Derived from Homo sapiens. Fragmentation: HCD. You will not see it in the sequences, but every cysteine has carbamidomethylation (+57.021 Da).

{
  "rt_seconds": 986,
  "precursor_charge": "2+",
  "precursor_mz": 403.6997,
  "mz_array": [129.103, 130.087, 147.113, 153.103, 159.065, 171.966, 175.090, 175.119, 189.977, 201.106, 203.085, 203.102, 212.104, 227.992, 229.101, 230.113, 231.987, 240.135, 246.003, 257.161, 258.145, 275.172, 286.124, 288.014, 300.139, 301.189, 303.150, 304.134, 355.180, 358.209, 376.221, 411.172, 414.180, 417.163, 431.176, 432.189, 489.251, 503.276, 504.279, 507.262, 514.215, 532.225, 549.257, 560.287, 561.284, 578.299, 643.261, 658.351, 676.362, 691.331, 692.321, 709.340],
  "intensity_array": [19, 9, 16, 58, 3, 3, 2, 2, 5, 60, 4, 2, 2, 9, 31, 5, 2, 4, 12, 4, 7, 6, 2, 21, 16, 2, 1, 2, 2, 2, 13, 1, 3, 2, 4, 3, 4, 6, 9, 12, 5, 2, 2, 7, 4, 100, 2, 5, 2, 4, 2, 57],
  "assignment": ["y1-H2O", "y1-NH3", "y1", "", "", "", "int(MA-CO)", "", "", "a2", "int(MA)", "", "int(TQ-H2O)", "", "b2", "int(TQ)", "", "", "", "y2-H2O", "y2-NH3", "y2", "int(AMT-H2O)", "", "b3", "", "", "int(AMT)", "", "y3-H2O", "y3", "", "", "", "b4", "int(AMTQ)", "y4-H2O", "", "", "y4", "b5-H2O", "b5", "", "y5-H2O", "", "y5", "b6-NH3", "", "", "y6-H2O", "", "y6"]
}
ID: PMAMTQK
How sure: almost certain, 99%
Precursor error: +2.7 ppm
Bond coverage: 6 of 6
From protein: Splicing factor 3B subunit 2 (SF3B2, Q13435)
Position in protein: 837-843
Measured neutral mass: 805.385 Da